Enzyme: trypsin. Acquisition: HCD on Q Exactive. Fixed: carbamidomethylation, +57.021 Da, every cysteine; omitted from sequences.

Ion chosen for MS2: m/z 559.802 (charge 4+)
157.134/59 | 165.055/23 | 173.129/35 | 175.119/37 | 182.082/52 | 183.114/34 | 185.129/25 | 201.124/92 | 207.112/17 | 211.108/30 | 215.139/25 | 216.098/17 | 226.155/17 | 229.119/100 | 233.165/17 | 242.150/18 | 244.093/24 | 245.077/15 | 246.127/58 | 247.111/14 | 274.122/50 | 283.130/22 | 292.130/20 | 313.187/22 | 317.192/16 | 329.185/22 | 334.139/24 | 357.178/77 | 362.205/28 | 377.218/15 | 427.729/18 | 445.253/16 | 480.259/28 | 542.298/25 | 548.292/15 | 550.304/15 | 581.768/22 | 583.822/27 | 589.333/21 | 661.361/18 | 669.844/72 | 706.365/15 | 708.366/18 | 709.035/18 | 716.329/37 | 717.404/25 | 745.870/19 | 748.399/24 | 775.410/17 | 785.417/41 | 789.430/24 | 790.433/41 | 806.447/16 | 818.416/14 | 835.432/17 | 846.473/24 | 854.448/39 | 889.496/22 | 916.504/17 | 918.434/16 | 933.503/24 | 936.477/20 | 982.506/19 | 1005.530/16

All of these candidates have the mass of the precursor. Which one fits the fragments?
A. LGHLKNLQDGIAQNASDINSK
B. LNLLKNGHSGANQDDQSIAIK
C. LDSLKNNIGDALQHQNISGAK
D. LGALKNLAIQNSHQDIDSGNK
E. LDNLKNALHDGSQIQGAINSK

C, sequence LDSLKNNIGDALQHQNISGAK.

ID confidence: secure
Fragment matches: y4 362.205, y6 589.333, y8 854.448, y8^2+ 427.729, y9 982.506, y11^2+ 583.822, y13^2+ 669.844, y20^3+ 708.366, b2 229.119, b7 785.417, b2-18 211.108, a2 201.124, internal-SGA 216.098, internal-GDA 244.093, internal-ALQ 313.187, internal-ISGA 329.185, internal-IGDA 357.178